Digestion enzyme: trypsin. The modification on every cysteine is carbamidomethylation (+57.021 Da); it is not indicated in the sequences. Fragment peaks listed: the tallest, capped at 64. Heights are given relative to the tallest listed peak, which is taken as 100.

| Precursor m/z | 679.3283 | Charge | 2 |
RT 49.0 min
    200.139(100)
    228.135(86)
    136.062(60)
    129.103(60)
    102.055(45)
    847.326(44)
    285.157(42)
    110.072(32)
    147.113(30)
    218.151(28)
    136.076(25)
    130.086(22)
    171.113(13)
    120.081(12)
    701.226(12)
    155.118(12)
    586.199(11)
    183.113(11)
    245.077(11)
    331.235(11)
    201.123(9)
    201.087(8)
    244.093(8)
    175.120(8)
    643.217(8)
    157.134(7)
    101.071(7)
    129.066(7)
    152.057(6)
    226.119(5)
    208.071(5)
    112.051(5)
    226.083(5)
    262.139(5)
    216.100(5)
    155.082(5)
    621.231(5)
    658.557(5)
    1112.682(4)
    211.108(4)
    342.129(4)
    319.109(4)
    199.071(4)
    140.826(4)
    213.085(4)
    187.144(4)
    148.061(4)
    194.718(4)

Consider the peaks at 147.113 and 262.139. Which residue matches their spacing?
The gap amounts to 115.026; the matching residue is aspartate (D) at residue mass 115.027.

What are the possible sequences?
NLGILPEDEDDK
Probability: 0.99

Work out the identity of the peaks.
200.14 = a2, 228.14 = b2, 129.10 = y1-H2O, 102.06 = immonium E, 847.33 = y7, 285.16 = b3, 147.11 = y1, 130.09 = y1-NH3, 171.11 = internal LG, 701.23 = internal PEDEDD, 586.20 = internal PEDED, 245.08 = internal ED, 262.14 = y2, 621.23 = y5, 211.11 = b2-NH3, 342.13 = internal PED

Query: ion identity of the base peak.
It is a2 at m/z 200.139: the first 2 residues (NL), charge 1+, minus CO.

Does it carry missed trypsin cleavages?
Missed cleavages: none.

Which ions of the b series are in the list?
b2 and b3.

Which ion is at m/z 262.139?
For m/z 262.139, the assignment is y2: the last 2 residues (DK), charge 1+.